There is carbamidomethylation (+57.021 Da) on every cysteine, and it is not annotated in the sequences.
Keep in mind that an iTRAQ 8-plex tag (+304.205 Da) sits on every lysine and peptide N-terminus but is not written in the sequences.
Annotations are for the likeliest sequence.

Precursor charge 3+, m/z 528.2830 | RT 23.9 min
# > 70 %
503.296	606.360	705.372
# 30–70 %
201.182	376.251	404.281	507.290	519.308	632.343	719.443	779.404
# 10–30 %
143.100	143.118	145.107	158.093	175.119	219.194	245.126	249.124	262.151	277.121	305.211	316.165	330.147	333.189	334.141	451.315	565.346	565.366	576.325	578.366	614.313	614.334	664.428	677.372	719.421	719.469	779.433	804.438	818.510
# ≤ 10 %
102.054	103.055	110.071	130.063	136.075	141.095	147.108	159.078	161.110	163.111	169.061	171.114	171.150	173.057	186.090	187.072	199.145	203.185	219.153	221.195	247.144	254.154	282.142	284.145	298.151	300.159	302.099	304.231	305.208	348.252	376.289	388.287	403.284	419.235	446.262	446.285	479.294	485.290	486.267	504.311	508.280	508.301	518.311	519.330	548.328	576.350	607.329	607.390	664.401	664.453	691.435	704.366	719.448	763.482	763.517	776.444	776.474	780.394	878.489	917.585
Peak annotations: 102.054 [imm. E]; 158.093 [y(1)-NH3+]; 175.119 [y(1)+]; 245.126 [y(2)-NH3+]; 262.151 [y(2)+]; 302.099 [int. N[+0.9840]GE]; 305.211 [tag ion]; 316.165 [y(3)-NH3+]; 333.189 [y(3)+]; 334.141 [int. FEG]; 376.289 [a(1)+]; 404.281 [b(1)+]; 485.290 [y(5)-H2O+]; 486.267 [y(5)-NH3+]; 503.296 [y(5)+]; 519.308 [b(2)+]; 548.328 [a(3)+]; 576.325 [b(3)+]; 614.334 [y(6)-H2O+]; 632.343 [y(6)+]; 677.372 [a(4)+]; 705.372 [b(4)+]; 776.444 [a(5)+]; 779.404 [y(7)+]; 804.438 [b(5)+]
Candidate sequences:
* VN[+0.9840]GEVFEGIASR - 99%
Calculated monoisotopic mass: 1581.8305 Da
Error: -2.1 ppm
Backbone bonds with an ion: 10 of 11
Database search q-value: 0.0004
Precursor neutral mass: 1581.827 Da
Stretches of unproven order: G8-I9

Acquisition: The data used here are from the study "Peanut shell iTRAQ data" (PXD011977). Sample from Arachis hypogaea. Experimental condition: run type: fraction series; material: shell; extract: high-pH reversed-phase peptide fraction; itraq channels: mixed treatment conditions. Cleavage enzyme: trypsin. Instrument: TripleTOF 5600.